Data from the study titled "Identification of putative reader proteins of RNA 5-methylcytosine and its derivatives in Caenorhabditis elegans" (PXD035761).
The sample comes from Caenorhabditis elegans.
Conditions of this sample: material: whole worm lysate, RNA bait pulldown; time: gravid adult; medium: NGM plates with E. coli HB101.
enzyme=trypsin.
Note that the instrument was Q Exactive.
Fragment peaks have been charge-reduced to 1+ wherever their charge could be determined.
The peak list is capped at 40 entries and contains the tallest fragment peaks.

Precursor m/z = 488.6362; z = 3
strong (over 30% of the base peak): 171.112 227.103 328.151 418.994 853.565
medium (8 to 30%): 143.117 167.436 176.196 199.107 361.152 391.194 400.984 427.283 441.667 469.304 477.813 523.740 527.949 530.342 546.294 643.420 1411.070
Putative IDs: {"GLLPETPLIVK[Carbamidomethyl]AR": "35%"}
Observed mass: 1462.887 Da
Peak assignments: 530.34 -> y4, 643.42 -> y5, 853.57 -> y7, 427.28 -> y7++, 477.81 -> y8++, 171.11 -> b2, 469.30 -> y8-NH3++, 143.12 -> a2, 199.11 -> internal-TP, 227.10 -> internal-PE, 328.15 -> internal-PET